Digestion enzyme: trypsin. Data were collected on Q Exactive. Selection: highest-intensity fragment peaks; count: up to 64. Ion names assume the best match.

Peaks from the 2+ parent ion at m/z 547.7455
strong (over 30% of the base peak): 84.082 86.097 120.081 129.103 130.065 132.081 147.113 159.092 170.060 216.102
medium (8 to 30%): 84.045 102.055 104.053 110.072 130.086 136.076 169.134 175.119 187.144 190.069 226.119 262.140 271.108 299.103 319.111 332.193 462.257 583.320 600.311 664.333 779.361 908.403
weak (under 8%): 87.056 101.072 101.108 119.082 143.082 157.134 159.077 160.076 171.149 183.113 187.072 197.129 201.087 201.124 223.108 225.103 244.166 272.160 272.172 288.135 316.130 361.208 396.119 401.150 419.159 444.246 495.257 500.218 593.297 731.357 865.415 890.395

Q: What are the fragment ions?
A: 147.113 = y1 +K, 262.140 = y2 +D, 361.208 = y3 +V, 462.257 = y4 +T, 593.297 = y5 +M, 664.333 = y6 +A, 779.361 = y7 +D, 908.403 = y8 +E, 316.130 = b2 +WE, 129.103 = y1-H2O, 130.086 = y1-NH3, 444.246 = y4-H2O, 890.395 = y8-H2O, 288.135 = a2, 419.159 = internal DAMT, 84.045 = imm. E-H2O, 84.082 = imm. K-NH3, 101.108 = imm. K, 102.055 = imm. E, 104.053 = imm. M, 159.092 = imm. W

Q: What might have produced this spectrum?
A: WEDAMTVDK
P(correct): 99%